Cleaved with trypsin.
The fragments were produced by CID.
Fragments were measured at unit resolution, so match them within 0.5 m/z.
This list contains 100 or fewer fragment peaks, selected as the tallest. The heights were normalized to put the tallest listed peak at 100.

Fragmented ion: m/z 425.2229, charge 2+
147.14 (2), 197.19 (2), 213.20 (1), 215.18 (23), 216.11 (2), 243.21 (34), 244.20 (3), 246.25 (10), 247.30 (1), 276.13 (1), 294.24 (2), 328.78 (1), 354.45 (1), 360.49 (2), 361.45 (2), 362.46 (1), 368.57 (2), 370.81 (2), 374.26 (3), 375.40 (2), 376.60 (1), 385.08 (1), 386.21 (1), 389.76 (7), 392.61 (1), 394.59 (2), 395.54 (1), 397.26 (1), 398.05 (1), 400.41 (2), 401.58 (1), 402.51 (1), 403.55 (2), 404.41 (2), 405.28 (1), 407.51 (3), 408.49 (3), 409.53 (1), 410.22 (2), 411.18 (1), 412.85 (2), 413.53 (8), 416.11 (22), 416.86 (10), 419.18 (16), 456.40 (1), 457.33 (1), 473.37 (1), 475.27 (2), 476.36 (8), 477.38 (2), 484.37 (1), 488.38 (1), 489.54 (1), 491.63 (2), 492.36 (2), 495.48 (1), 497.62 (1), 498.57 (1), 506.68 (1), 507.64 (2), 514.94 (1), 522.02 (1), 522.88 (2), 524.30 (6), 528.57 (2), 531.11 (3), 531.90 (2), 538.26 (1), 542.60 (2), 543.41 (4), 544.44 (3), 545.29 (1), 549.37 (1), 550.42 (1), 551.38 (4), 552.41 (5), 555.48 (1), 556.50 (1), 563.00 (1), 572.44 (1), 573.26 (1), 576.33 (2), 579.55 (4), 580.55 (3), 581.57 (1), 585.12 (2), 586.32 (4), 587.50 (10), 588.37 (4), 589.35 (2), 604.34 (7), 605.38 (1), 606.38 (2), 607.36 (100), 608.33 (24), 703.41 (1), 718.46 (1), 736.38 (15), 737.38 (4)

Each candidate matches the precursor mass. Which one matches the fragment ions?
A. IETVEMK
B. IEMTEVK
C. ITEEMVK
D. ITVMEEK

Answer: B

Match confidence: firm
Matched peaks:
246.25	y2
476.36	y4
607.36	y5
736.38	y6
243.21	b2
374.26	b3
475.27	b4
604.34	b5
586.32	b5-H2O
215.18	a2
576.33	a5
416.11	parent-H2O(2+)
477.38	y4 M+1
605.38	b5 M+1
608.33	y5 M+1
737.38	y6 M+1